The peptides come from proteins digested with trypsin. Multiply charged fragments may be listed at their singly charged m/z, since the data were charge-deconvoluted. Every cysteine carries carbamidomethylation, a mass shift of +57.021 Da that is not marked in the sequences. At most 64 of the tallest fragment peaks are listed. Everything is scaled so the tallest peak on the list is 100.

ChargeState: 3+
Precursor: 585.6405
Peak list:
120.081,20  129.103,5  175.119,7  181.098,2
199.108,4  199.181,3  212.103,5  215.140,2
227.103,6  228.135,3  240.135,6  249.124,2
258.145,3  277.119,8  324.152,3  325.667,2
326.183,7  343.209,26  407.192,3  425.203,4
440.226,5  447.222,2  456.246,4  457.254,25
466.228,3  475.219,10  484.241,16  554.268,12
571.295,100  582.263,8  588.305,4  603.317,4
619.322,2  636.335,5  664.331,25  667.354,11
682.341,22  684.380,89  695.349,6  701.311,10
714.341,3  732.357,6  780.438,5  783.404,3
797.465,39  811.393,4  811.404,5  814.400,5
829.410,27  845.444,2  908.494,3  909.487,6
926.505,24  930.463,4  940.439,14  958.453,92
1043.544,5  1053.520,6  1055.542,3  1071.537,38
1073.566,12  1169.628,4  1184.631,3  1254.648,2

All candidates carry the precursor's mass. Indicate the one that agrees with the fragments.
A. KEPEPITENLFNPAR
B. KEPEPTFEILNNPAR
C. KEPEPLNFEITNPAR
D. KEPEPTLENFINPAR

B, KEPEPTFEILNNPAR. Matched ions (b and y): 6 for A, 16 for B, 6 for C and 8 for D.

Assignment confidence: 0.99
Ion assignments: 120.081 [F immonium], 175.119 [y1], 181.098 [internal PT-H2O], 199.108 [internal PT], 212.103 [internal NP], 227.103 [internal EP], 228.135 [internal LN], 240.135 [b2-H2O], 249.124 [internal TF], 258.145 [b2], 277.119 [internal FE], 326.183 [y3-NH3], 343.209 [y3], 425.203 [internal PEPT], 440.226 [y4-NH3], 456.246 [a4], 457.254 [y4], 466.228 [b4-H2O], 475.219 [internal EPTF], 484.241 [b4], 554.268 [y5-NH3], 571.295 [y5], 588.305 [internal PTFEI], 636.335 [y11++], 664.331 [b6-H2O], 667.354 [y6-NH3], 682.341 [b6], 684.380 [y6], 701.311 [internal PEPTFE], 780.438 [y7-NH3], 797.465 [y7], 811.404 [b7-H2O], 829.410 [b7], 908.494 [y8-H2O], 909.487 [y8-NH3], 926.505 [y8], 930.463 [a8], 940.439 [b8-H2O], 958.453 [b8], 1043.544 [a9], 1053.520 [b9-H2O], 1071.537 [b9], 1073.566 [y9], 1184.631 [b10], 1254.648 [y11-NH3]